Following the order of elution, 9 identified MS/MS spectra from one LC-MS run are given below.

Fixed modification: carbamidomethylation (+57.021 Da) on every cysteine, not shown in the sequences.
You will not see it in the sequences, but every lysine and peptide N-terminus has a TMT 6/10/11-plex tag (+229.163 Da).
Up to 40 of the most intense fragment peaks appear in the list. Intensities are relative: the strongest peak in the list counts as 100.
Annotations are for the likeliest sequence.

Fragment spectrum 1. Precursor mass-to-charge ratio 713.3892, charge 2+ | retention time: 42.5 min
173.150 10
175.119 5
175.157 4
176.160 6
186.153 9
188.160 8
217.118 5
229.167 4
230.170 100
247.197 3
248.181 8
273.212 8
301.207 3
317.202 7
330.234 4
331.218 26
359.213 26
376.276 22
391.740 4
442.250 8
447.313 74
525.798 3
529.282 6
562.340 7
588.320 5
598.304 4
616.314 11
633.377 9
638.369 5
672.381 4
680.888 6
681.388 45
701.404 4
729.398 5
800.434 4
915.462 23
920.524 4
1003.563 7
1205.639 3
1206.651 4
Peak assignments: 230.170 [intact tag] | 331.218 [a_1] | 359.213 [b_1] | 376.276 [y_1] | 442.250 [b_2-CH4SO] | 447.313 [y_2] | 529.282 [b_3-CH4SO] | 562.340 [y_3] | 616.314 [b_4-CH4SO] | 633.377 [y_4] | 681.388 [prec-CH4SO^2] | 729.398 [b_5-CH4SO] | 800.434 [b_6-CH4SO] | 915.462 [b_7-CH4SO] | 920.524 [y_7] | 1003.563 [y_8-CH4SO]
Peptide matches:
1) EM[+15.9949]SSIADAK (near certain)
Modified residues: oxidation on M2; Precursor error: +3.6 ppm; Intensity explained: 75%; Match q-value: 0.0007; Precursor neutral mass: 1424.764 Da

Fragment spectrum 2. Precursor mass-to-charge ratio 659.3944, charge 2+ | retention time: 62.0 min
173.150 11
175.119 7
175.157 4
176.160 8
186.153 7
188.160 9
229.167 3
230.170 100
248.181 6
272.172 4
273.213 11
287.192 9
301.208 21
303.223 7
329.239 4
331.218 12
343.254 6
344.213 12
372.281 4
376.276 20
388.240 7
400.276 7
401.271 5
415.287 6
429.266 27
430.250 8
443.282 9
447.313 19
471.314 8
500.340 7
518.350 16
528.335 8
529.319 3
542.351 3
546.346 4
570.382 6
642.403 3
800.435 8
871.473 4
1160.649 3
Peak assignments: 230.170 [intact tag] | 303.223 [a_1] | 331.218 [b_1] | 376.276 [y_1] | 388.240 [b_2] | 447.313 [y_2] | 500.340 [y_3-H2O] | 518.350 [y_3] | 800.435 [b_6] | 871.473 [b_7]
Peptide matches:
1) TGPLSDAAK (near certain)
Modified residues: only the fixed ones; Precursor error: +2.8 ppm; Intensity explained: 47%; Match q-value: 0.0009; From protein: hydroxymethylbilane synthase (EMIHUDRAFT_423968, R1D641); Precursor neutral mass: 1316.774 Da

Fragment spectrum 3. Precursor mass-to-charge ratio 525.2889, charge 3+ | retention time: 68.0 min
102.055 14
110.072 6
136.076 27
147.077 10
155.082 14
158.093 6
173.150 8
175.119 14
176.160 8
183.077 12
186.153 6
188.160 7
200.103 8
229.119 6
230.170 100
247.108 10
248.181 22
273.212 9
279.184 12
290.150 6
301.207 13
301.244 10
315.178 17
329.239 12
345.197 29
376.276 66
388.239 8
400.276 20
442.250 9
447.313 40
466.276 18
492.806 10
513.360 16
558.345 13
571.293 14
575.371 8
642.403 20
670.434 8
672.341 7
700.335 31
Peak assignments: 102.055 [imm. E] | 230.170 [intact tag] | 345.197 [b_1] | 376.276 [y_1] | 442.250 [b_2] | 447.313 [y_2] | 558.345 [y_3-NH3] | 571.293 [b_3] | 575.371 [y_3] | 672.341 [a_4] | 700.335 [b_4]
Peptide matches:
1) DPEEVEAQAK (near certain)
Modified residues: only the fixed ones; Precursor error: +3.0 ppm; Intensity explained: 49%; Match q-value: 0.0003; From protein: Small ribosomal subunit protein uS2 (EHUX00137_LOCUS29396, R1E369); Precursor neutral mass: 1572.845 Da

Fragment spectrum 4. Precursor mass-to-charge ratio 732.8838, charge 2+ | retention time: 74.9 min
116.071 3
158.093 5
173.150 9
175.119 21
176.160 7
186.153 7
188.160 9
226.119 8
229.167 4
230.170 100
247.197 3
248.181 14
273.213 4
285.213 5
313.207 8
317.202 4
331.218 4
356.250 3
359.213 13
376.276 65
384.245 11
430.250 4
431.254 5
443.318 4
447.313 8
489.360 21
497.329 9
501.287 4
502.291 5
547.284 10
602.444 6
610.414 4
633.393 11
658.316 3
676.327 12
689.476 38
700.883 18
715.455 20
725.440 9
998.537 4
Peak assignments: 158.093 [y_1-NH3] | 175.119 [y_1] | 230.170 [intact tag] | 384.245 [b_2-CH4SO] | 497.329 [b_3-CH4SO] | 547.284 [y_5] | 610.414 [b_4-CH4SO] | 658.316 [y_6-H2O] | 676.327 [y_6] | 700.883 [prec-CH4SO^2] | 725.440 [b_5-CH4SO] | 998.537 [b_8-CH4SO]
Peptide matches:
1) M[+15.9949]AIIDESGVER (very likely)
Modified residues: oxidation on M1; Precursor error: +2.6 ppm; Intensity explained: 41%; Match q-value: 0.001; From protein: Proteasome subunit beta (EMIHUDRAFT_432777, R1DW72); Precursor neutral mass: 1463.753 Da

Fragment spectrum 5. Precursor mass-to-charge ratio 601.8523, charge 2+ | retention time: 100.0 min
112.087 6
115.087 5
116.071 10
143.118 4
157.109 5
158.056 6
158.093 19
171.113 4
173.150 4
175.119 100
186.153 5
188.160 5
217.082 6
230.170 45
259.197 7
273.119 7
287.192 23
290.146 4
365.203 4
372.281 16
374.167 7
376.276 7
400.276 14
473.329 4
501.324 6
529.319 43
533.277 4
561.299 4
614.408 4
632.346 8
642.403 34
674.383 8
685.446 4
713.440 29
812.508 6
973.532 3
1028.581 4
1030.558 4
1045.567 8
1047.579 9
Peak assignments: 112.087 [imm. R-NH3] | 143.118 [int. AV-CO] | 157.109 [y_1-H2O] | 158.093 [y_1-NH3] | 171.113 [int. AV] | 175.119 [y_1] | 217.082 [int. TD] | 230.170 [intact tag] | 259.197 [a_1] | 273.119 [y_2-NH3] | 287.192 [b_1] | 290.146 [y_2] | 372.281 [a_2] | 374.167 [y_3-NH3] | 400.276 [b_2] | 501.324 [a_3] | 529.319 [b_3] | 561.299 [y_5] | 614.408 [a_4] | 642.403 [b_4] | 674.383 [y_6] | 685.446 [a_5] | 713.440 [b_5] | 812.508 [b_6] | 1028.581 [b_8]
Peptide matches:
1) GIELAVTDR (near certain)
Modified residues: only the fixed ones; Precursor error: +2.6 ppm; Intensity explained: 83%; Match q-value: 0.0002; From protein: Clp protease ATP binding subunit (clpC, Q4G3D0); Precursor neutral mass: 1201.690 Da

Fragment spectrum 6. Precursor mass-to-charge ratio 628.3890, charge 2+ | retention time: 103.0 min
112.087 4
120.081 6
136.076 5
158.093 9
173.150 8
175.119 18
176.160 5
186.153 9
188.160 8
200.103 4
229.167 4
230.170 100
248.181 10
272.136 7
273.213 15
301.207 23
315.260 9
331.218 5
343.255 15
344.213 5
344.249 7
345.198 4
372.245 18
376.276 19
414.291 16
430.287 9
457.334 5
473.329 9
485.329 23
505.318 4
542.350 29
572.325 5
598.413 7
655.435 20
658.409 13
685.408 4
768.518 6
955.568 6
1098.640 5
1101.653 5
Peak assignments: 112.087 [imm. R-NH3] | 158.093 [y_1-NH3] | 175.119 [y_1] | 230.170 [intact tag] | 272.136 [y_2-NH3] | 273.213 [a_1] | 301.207 [b_1] | 344.249 [a_2] | 372.245 [b_2] | 457.334 [a_3] | 485.329 [b_3] | 542.350 [b_4] | 655.435 [b_5] | 768.518 [b_6] | 955.568 [y_9]
Peptide matches:
1) AALGIIAQNR (near certain)
Modified residues: only the fixed ones; Precursor error: +1.9 ppm; Intensity explained: 60%; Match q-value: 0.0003; Precursor neutral mass: 1254.763 Da

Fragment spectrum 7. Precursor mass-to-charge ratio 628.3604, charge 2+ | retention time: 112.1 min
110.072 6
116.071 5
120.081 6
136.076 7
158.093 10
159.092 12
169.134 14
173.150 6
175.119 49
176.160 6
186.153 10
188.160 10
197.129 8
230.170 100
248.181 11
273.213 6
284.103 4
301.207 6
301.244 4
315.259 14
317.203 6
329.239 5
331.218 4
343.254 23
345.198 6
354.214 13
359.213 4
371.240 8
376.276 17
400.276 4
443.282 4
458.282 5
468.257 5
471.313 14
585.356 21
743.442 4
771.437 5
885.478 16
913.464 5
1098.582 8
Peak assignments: 158.093 [y_1-NH3] | 159.092 [imm. W] | 169.134 [int. PV-CO] | 175.119 [y_1] | 197.129 [int. PV] | 230.170 [intact tag] | 315.259 [a_1] | 343.254 [b_1] | 354.214 [y_3-NH3] | 371.240 [y_3] | 468.257 [y_4-NH3] | 471.313 [b_2] | 585.356 [b_3] | 743.442 [a_4] | 771.437 [b_4] | 885.478 [b_5] | 913.464 [y_7]
Peptide matches:
1) LQNWNPVR (near certain)
Modified residues: only the fixed ones; Precursor error: +2.1 ppm; Intensity explained: 68%; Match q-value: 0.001; Precursor neutral mass: 1254.706 Da

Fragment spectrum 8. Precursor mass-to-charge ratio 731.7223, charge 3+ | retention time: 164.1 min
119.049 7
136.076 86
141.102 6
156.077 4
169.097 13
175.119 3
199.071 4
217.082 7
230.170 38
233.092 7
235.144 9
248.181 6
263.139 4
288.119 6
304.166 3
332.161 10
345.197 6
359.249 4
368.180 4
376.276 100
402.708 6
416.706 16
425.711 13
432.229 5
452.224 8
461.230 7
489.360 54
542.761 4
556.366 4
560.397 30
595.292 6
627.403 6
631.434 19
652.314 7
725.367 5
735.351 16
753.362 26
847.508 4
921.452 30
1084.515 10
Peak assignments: 136.076 [imm. Y] | 141.102 [int. PA-CO] | 169.097 [int. PA] | 199.071 [int. SE-H2O] | 217.082 [int. SE] | 230.170 [intact tag] | 235.144 [int. YV-CO] | 263.139 [int. YV] | 288.119 [int. SEA] | 332.161 [int. PAY] | 345.197 [b_1] | 359.249 [y_1-NH3] | 376.276 [y_1] | 432.229 [b_2] | 489.360 [y_2] | 560.397 [y_3] | 595.292 [b_3] | 631.434 [y_4] | 652.314 [b_4] | 725.367 [a_5] | 735.351 [b_5-H2O] | 753.362 [b_5] | 847.508 [y_6] | 921.452 [b_7] | 1084.515 [b_8]
Peptide matches:
1) DSYGTPAYVYSEAALK (near certain)
Modified residues: only the fixed ones; Precursor error: +2.0 ppm; Intensity explained: 84%; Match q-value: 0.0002; Precursor neutral mass: 2192.145 Da

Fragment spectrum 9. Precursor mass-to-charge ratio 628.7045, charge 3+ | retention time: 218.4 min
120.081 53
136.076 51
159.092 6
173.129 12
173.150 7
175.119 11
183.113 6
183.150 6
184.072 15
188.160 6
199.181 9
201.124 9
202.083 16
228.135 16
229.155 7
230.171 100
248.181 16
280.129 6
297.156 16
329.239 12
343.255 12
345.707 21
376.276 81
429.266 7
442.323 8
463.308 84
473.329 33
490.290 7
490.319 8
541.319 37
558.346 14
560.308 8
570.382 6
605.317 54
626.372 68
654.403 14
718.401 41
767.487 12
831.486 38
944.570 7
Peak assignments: 136.076 [imm. Y] | 173.129 [int. SL-CO] | 183.113 [int. SL-H2O] | 184.072 [int. NS-H2O] | 201.124 [int. SL] | 202.083 [int. NS] | 228.135 [int. IN] | 230.171 [intact tag] | 343.255 [b_1] | 376.276 [y_1] | 463.308 [y_2] | 490.290 [b_2] | 541.319 [b_3-CH4SO] | 605.317 [b_3] | 626.372 [y_3] | 654.403 [b_4-CH4SO] | 718.401 [b_4] | 767.487 [b_5-CH4SO] | 831.486 [b_5] | 944.570 [b_6]
Peptide matches:
1) LM[+15.9949]DIIINSLYSK (near certain)
Modified residues: oxidation on M2; Precursor error: +3.9 ppm; Intensity explained: 72%; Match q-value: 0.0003; Precursor neutral mass: 1883.092 Da

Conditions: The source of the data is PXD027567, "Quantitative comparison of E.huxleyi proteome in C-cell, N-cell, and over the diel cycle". Sample: Emiliania huxleyi. Enzyme: trypsin. MS instrument: Q Exactive HF | fragmentation: HCD.